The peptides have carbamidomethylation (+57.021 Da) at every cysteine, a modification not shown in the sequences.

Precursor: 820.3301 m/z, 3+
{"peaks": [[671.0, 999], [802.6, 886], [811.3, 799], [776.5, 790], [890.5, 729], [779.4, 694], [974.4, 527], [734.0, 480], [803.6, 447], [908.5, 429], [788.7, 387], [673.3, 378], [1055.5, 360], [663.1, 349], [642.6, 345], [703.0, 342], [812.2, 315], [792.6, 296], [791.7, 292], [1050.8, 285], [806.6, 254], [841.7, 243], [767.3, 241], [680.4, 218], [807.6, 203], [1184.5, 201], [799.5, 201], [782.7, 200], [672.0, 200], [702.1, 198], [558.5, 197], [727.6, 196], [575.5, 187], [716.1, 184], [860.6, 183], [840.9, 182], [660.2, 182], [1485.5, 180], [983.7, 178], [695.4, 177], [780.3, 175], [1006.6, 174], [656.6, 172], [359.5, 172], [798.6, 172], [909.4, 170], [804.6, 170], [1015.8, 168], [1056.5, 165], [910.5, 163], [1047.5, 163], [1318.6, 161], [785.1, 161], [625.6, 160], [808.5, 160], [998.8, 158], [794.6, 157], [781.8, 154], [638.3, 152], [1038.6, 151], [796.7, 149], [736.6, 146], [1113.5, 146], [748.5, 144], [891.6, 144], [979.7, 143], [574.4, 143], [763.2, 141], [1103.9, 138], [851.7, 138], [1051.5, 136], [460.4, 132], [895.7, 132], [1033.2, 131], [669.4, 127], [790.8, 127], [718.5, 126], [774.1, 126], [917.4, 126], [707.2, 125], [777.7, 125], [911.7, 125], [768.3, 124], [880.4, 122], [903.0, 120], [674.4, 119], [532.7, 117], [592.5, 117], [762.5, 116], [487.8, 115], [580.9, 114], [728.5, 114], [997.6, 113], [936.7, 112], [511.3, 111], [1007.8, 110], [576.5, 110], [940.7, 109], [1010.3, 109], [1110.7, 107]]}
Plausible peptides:
1) AYMQGEVEFEDGEN[+0.9840]GEDGAASPR (very likely)
Modifications: deamidation on N14
Formula: C101H147N27O43S
Calculated mass: 2457.9867 Da
Explained intensity: 35%
Organism: Mus musculus
Precursor neutral mass: 2457.968 Da
Order taken from the database: A1-M3, G5-E6, G12-E13, N14-G15, G18-R23
Assigned peaks: y6 (558.5), y12^2+ (580.9), y13^2+ (638.3), y7 (673.3), y7 isotope (674.4), b6 (680.4), y14^2+ (703.0), y15^2+ (776.5), b7 (779.4), b7 isotope (780.3), y8 (802.6), y8 isotope (803.6), y16^2+ (840.9), y17^2+ (890.5), b8 (908.5), b8 isotope (909.4), y10 (974.4), y19^2+ (983.7), y20^2+ (1047.5), b9 (1055.5), b9 isotope (1056.5), b10 (1184.5), b13 (1485.5)

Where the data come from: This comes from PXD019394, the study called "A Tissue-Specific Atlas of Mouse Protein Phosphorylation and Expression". Sample organism: Mus musculus. Sample conditions: run type: fraction series; material: brain; extract: whole proteome, in-gel tryptic digest; fraction: 2. Enzymatic digestion was performed using trypsin. Spectra were acquired by CID fragmentation; the instrument was LTQ Orbitrap. Expect fragment mass errors of up to 0.5 m/z.